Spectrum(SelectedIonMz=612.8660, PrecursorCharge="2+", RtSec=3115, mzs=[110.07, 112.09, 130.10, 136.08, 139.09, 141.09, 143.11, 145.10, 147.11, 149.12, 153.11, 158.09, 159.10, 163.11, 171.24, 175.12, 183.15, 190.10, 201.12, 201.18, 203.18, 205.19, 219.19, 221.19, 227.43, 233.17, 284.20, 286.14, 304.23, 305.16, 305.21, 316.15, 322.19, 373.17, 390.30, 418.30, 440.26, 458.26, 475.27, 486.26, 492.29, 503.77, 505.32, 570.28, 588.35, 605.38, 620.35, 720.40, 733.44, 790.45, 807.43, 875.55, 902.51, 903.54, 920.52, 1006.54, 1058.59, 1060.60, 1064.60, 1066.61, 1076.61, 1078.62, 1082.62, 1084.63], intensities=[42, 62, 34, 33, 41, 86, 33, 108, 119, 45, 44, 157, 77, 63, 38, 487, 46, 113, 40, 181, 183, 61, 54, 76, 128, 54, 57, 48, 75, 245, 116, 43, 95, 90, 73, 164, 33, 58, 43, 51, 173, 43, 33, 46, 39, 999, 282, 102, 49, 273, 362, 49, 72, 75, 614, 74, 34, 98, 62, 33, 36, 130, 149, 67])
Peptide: (+304.21)-ISDLGLFR (confidence 99%)
Molecular formula: C49[13C]7H93N14[15N]O15
Calculated mass: 1223.7181 Da
Mass error: -0.5 ppm
Matched intensity: 53%
Cleavages seen: 7 of 7
Measured neutral mass: 1223.717 Da
Ions assigned: {"175.12": "y1 +R", "322.19": "y2 +F", "492.29": "y4 +GL", "605.38": "y5 +L", "720.40": "y6 +D", "807.43": "y7 +S", "418.30": "b1 +(+304.21)-I", "505.32": "b2 +S", "620.35": "b3 +D", "733.44": "b4 +L", "790.45": "b5 +G", "903.54": "b6 +L", "158.09": "y1-NH3", "305.16": "y2-NH3", "475.27": "y4-NH3", "588.35": "y5-NH3", "390.30": "a1", "875.55": "a6", "284.20": "int(LGL)", "286.14": "int(DLG)", "316.15": "int(SDL)", "373.17": "int(SDLG)", "112.09": "Imm-R-NH3"}

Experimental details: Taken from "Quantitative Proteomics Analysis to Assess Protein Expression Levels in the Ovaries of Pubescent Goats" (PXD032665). The sample was taken from Capra hircus. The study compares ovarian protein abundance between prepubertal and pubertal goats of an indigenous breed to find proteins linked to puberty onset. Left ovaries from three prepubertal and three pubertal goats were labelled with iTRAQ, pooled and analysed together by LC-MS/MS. Conditions of this sample: strain: Anhui white goat; material: ovary; itraq mix: prepubertal and pubertal ovaries. Peptides were produced with trypsin as the protease. The mass spectrometer used for acquisition was Q Exactive HF.